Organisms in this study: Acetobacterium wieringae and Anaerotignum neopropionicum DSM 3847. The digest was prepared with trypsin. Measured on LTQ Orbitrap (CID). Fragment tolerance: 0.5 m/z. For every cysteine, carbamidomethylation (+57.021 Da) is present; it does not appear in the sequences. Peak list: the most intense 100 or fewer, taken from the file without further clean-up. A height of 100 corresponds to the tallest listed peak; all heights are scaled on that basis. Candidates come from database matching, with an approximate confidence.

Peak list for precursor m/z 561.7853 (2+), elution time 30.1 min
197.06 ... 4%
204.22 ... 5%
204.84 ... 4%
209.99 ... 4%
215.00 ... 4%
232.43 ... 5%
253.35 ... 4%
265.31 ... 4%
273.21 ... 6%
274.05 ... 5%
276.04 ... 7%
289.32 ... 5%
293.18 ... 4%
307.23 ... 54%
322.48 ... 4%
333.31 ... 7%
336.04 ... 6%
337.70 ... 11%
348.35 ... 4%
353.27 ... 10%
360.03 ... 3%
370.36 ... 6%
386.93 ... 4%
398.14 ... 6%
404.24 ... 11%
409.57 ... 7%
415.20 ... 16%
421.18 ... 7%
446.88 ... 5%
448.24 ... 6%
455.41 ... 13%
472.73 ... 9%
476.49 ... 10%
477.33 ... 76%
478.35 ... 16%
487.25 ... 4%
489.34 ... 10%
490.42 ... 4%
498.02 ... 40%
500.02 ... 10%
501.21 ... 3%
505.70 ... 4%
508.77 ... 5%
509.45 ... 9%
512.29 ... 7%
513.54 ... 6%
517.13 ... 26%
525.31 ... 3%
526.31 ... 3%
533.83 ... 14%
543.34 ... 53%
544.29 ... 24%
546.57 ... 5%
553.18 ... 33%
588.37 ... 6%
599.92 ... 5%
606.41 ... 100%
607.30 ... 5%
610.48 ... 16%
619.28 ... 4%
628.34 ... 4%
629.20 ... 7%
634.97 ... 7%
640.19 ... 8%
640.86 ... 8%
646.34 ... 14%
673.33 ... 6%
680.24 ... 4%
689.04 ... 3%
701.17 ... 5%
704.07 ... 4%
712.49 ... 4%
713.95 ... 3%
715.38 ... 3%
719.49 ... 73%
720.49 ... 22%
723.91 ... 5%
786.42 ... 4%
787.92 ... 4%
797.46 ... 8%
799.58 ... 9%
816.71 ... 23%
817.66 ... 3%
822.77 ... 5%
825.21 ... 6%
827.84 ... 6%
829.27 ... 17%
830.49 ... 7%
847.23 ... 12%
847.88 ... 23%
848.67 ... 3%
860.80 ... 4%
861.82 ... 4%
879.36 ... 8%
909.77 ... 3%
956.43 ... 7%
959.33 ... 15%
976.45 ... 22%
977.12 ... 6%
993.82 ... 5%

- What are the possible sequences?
  AGFQLEGICK [high, 99%]

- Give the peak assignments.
  307.23 = y2, 404.24 = b4, 477.33 = y4, 478.35 = y4 isotope, 498.02 = y8++, 553.18 = prec-H2O++, 588.37 = y5-H2O, 606.41 = y5, 607.30 = y5 isotope, 628.34 = b6-H2O, 646.34 = b6, 719.49 = y6, 720.49 = y6 isotope, 799.58 = b8-NH3, 816.71 = b8, 817.66 = b8 isotope, 976.45 = b9